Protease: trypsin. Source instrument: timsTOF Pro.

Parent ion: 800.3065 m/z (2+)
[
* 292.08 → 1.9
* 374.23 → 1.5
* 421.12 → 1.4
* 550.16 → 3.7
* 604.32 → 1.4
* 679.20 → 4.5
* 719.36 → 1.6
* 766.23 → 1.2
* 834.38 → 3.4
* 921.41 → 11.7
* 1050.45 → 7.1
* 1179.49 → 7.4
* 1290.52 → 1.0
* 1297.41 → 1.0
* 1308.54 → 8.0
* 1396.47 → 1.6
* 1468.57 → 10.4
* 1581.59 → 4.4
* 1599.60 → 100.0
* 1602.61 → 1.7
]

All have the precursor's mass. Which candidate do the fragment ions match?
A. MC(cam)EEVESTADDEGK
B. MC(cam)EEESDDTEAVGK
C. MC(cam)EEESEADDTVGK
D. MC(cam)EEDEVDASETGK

Best fit: B
Number of matched b and y ions: 8 for A, 16 for B, 13 for C and 8 for D.

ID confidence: 99%
Assigned peaks: 1599.60 precursor, 921.41 y9, 1468.57 y13, 1308.54 y12, 1179.49 y11, 1050.45 y10, 679.20 b5, 550.16 b4, 834.38 y8, 292.08 b2, 719.36 y7, 1396.47 b12, 374.23 y4, 421.12 b3, 604.32 y6, 766.23 b6, 1290.52 y12-H2O, 1297.41 b11